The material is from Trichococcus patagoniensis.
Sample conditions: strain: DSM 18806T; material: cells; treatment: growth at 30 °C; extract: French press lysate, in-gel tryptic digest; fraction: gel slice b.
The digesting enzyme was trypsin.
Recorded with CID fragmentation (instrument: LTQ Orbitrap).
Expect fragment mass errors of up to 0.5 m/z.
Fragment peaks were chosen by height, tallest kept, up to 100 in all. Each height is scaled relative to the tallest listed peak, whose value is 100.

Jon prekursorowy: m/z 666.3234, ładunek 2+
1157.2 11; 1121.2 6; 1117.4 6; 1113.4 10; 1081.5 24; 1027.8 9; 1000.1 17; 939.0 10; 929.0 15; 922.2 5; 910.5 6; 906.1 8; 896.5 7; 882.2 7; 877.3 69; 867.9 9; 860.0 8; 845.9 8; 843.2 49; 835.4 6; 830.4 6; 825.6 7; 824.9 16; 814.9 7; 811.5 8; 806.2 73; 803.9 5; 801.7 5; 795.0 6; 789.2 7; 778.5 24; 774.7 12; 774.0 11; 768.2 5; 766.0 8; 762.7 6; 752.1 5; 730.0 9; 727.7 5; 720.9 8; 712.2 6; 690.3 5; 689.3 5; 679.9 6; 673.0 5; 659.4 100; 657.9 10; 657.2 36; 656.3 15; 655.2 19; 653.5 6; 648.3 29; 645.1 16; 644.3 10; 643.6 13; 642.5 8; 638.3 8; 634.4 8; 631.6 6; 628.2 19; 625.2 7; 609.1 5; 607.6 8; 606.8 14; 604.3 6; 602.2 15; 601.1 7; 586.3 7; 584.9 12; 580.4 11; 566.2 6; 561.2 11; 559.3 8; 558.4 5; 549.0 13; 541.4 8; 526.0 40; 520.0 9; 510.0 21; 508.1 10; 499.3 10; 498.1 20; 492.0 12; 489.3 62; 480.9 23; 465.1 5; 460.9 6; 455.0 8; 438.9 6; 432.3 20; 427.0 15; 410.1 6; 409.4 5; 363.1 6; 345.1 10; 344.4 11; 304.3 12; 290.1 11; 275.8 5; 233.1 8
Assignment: YSGFAFGLGQER (very strong, 99%)
Mods: none; Error: +1.2 ppm; Matched intensity: 44%; Bond coverage: 9 of 11; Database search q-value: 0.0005; Protein match: Phenylalanine--tRNA ligase alpha subunit (pheS, A0A2T5IKL1); Protein positions: 308-319; Taxon: Trichococcus patagoniensis; Neutral mass: 1330.632 Da; Stretches of unproven order: G3-F4, E11-R12
Fragment assignments:
* 233.1 = b_2-18
* 290.1 = b_3-18
* 304.3 = y_2
* 432.3 = y_3
* 455.0 = b_4
* 489.3 = y_4
* 498.1 = a_5
* 508.1 = b_5-18
* 526.0 = b_5
* 584.9 = y_11^2
* 602.2 = y_5
* 655.2 = b_6-18
* 657.2 = p-18^2
* 659.4 = y_6
* 712.2 = b_7-18
* 806.2 = y_7
* 843.2 = b_8
* 877.3 = y_8
* 1081.5 = y_10